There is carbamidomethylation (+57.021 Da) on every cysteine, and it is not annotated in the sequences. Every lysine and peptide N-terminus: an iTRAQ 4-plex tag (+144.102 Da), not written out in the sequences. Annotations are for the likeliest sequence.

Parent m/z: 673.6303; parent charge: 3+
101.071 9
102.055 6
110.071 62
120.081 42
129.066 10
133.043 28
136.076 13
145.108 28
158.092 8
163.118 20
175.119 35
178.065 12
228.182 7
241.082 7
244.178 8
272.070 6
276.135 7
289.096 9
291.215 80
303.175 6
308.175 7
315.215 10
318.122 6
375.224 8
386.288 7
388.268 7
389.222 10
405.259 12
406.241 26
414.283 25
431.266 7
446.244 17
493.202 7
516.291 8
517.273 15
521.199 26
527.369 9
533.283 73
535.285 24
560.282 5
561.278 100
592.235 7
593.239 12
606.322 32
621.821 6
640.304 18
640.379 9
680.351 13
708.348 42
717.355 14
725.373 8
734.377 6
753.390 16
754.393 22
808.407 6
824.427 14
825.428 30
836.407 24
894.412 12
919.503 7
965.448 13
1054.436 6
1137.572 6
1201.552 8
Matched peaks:
101.071	Imm-Q
102.055	Imm-E
120.081	Imm-F
133.043	Imm-C(cam)
136.076	Imm-Y
145.108	intact tag
276.135	int FQ
289.096	int CQ
291.215	y1+
308.175	b1+
406.241	y2+
517.273	y3-H2O+
533.283	a4+
535.285	y3+
561.278	b4+
606.322	y4+
680.351	a5+
708.348	b5+
717.355	y5-NH3+
734.377	y5+
808.407	a6+
836.407	b6+
894.412	y6+
965.448	b7+
1054.436	y7+
Possible sequences:
1. YN(-nh3)GVFQECCQAEDK, probability 0.70
Measured neutral mass: 2017.869 Da

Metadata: In terms of species, the sample is from Mus musculus. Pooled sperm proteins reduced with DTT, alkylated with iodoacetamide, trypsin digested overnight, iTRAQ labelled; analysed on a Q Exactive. Recorded for this sample: material: sperm; itraq mix: Cmtm4 knockout and wild type. The sample was digested using trypsin. Mass spectrometer: Q Exactive.